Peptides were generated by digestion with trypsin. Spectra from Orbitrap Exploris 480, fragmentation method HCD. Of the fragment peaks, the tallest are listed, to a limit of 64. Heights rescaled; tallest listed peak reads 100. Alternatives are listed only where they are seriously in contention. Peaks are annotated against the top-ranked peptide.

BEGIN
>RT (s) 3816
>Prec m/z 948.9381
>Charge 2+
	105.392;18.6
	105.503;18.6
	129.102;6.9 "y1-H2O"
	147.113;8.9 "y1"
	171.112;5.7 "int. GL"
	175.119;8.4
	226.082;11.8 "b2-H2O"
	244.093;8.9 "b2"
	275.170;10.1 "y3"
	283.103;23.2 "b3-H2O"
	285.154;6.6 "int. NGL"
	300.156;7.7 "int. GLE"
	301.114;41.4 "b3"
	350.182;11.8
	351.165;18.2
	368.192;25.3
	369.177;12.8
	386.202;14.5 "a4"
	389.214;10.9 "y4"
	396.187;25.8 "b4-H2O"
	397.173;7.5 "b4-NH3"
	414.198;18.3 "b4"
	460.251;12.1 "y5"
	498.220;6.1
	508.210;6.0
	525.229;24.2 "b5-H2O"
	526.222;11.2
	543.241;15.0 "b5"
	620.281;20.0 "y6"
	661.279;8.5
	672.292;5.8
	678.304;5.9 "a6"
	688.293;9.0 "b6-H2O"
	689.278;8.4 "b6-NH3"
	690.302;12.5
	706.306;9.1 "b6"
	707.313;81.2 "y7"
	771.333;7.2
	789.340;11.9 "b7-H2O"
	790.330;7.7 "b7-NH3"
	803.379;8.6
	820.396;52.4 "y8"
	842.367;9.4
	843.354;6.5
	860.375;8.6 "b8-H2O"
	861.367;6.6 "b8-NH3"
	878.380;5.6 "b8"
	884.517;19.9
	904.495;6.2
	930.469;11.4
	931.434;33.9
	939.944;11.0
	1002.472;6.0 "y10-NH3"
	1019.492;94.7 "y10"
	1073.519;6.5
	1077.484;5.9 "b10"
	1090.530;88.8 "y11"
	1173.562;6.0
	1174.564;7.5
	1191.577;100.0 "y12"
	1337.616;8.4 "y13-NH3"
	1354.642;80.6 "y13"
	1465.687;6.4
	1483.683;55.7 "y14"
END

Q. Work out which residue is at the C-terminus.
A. Lysine, symbol K.

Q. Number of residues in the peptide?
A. A total of 18 residues.

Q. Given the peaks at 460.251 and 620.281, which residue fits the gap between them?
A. A difference of 160.030 is observed; it matches cysteine (C) with carbamidomethylation, residue mass 160.031.

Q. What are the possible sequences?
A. ENGLEYTAAQISC(+57.02)ANGAK
Confidence in the match: 99%
Lower-ranked matches: nothing close

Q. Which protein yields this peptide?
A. Aminotransferase (BT_2415, Q8A529, Bacteroides thetaiotaomicron), residues 84 to 101 (other genes whose proteins hold it: 7).

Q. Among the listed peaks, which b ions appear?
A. b2, b3, b4, b5, b6, b8 and b10.